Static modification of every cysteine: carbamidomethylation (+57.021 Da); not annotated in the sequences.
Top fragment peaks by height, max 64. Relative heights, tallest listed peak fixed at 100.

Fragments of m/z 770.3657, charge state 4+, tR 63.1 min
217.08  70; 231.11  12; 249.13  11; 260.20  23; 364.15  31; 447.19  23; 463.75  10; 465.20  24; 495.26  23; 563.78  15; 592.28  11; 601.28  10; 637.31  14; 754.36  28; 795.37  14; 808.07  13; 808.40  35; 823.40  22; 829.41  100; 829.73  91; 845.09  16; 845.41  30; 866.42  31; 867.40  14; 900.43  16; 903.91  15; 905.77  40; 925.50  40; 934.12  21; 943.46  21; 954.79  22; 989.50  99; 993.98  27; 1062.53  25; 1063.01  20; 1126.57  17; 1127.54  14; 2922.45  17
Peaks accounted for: [(829.41, "y21(3+)"), (989.50, "y8"), (217.08, "b2"), (905.77, "y23(3+)"), (925.50, "y8-CH4SO"), (364.15, "b3"), (754.36, "y19(3+)"), (993.98, "y17(2+)"), (1062.53, "y18(2+)"), (465.20, "b4"), (260.20, "y2"), (447.19, "b4-H2O"), (495.26, "y8(2+)"), (954.79, "y24(3+)"), (943.46, "y16(2+)"), (1126.57, "y9"), (563.78, "y9(2+)"), (637.31, "y10(2+)"), (601.28, "int PQHHT")]
Top candidate: TDFTQPQHHTANANLEFHPELM(+15.99)NEIK, fairly confident
PTMs: oxidation on M22
Formula: C134H200N38O44S
Theoretical neutral mass: 3077.4301 Da
Precursor error: +1.2 ppm
Intensity explained: 61%
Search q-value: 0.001

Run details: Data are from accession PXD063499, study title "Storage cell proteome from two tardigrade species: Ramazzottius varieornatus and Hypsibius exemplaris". The study covers Ramazzottius varieornatus and Hypsibius exemplaris. Experimental condition: material: storage cells; treatment: starved 48 h. Digested with trypsin. Precursors were fragmented using HCD; instrument: Orbitrap Exploris 480.